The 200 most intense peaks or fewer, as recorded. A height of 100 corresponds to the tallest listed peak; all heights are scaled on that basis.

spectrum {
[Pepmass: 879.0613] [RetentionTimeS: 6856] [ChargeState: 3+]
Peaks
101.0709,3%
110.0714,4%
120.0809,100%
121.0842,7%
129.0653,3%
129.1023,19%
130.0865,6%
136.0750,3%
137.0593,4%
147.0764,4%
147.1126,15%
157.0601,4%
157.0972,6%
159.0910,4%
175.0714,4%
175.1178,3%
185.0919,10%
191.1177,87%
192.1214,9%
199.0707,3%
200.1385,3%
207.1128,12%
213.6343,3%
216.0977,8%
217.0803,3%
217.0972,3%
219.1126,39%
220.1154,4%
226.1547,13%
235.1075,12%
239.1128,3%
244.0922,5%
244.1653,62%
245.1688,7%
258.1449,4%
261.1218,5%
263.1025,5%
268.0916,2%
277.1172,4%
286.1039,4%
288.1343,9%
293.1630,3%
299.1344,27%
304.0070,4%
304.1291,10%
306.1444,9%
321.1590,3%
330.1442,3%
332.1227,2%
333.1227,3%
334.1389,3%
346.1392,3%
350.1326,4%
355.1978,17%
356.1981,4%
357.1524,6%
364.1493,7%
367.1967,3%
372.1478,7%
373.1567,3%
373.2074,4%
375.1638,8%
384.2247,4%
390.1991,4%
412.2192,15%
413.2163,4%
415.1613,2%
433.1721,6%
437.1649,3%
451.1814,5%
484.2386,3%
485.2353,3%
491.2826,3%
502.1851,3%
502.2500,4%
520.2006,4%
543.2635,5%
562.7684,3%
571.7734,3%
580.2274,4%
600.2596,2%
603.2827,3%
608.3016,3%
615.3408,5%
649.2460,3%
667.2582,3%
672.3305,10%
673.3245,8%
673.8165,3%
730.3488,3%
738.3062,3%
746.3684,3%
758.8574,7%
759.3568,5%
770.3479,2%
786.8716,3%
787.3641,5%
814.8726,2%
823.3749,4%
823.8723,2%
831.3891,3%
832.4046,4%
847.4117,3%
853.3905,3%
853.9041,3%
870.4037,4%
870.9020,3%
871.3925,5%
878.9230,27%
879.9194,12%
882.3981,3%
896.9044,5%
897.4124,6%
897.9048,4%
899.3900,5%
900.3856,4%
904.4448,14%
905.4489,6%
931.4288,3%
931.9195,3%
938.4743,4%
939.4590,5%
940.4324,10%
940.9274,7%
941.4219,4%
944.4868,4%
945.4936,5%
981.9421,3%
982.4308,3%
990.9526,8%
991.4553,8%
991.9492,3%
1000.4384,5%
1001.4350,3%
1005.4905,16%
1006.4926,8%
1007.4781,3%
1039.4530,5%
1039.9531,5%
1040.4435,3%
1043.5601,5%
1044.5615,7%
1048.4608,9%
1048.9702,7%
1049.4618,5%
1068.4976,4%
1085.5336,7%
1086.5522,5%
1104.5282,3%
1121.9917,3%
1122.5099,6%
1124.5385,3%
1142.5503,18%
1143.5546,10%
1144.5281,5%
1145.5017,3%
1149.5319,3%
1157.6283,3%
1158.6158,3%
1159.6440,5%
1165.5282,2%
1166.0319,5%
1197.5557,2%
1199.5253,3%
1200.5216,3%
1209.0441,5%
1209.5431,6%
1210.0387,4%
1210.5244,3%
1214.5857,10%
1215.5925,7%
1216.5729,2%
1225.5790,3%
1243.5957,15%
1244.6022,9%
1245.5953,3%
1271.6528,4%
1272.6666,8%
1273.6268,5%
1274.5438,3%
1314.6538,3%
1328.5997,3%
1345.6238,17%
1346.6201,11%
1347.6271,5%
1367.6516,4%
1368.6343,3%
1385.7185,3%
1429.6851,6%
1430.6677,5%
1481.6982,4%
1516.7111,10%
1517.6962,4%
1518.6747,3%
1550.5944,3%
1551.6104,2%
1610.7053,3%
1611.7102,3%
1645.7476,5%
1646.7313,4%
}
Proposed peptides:
  AFSSFDTSFESWTHTGTMLEEPK	almost certain
Elemental formula: C118H167N27O40S
Theoretical neutral mass: 2634.1584 Da
Backbone bonds with an ion: 19 of 22
Source protein: ATP-dependent Clp protease adapter protein ClpS (clpS, A0AAI8MP05)
Position in protein: 2-24
Observed mass: 2634.162 Da
Residues the ladder does not order: A1-F2, G16-T17, M18-L19
Interpreted peaks:
- Imm-F, 120.0809
- a2, 191.1177
- y2, 244.1653
- b2, 219.1126
- y1-H2O, 129.1023
- y10, 1142.5503
- y3-H2O, 355.1978
- y9, 1005.4905
- y11, 1243.5957
- y1, 147.1126
- y8, 904.4448
- y2-H2O, 226.1547
- int. FS-CO, 207.1128
- int. FS, 235.1075
- y13, 1516.7111
- y10 isotope, 1143.5546
- y16++, 940.4324
- b3-H2O, 288.1343
- y11 isotope, 1244.6022
- b3, 306.1444
- y18++, 1048.4608
- a2 isotope, 192.1214
- b4-H2O, 375.1638
- y17++, 990.9526
- y9 isotope, 1006.4926
- y17++ isotope, 991.4553
- y13++, 758.8574
- y16++ isotope, 940.9274
- int. FDT, 364.1493
- Imm-F isotope, 121.0842
- y18++ isotope, 1048.9702
- y2 isotope, 245.1688
- y15++ isotope, 897.4124
- y12, 1429.6851
- y8 isotope, 905.4489
- y1-NH3, 130.0865
- y18-H2O++, 1039.4530
- y18-H2O++ isotope, 1039.9531
- y13++ isotope, 759.3568
- y15++, 896.9044
- int. FD, 263.1025
- int. SFDT, 451.1814
- y14, 1645.7476
- int. SS, 175.0714
- b2 isotope, 220.1154
- int. SS-CO, 147.0764
- Imm-H, 110.0714
- Imm-W, 159.0910
- int. SFD, 350.1326
- y4, 502.2500
- y16++ 2nd isotope, 941.4219
- int. FE, 277.1172
- int. SS-H2O, 157.0601
- y3, 373.2074
- y14++, 823.3749
- y3-H2O isotope, 356.1981
- y17-NH3++, 982.4308
- y21-NH3++, 1200.5216
- int. FS-H2O, 217.0972
- y17++ 2nd isotope, 991.9492
- int. FDT-H2O, 346.1392
- y17-H2O++, 981.9421
- y10++, 571.7734
- int. SSFD, 437.1649
- y19++, 1121.9917
- y10-H2O, 1124.5385
- int. DT-H2O, 199.0707
- int. DT, 217.0803
- y11 2nd isotope, 1245.5953
- y6, 746.3684
- y16-H2O++, 931.4288
- int. TH, 239.1128
- y10-H2O++, 562.7684
- y11-H2O, 1225.5790
- y4-H2O, 484.2386
- b7-H2O, 738.3062
- y14-NH3++, 814.8726
- y14++ isotope, 823.8723
- int. SFD-H2O, 332.1227

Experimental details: Material from Helicobacter cinaedi CCUG 18818 = ATCC BAA-847 was analysed. The peptides come from proteins digested with trypsin. Recorded on Q Exactive HF.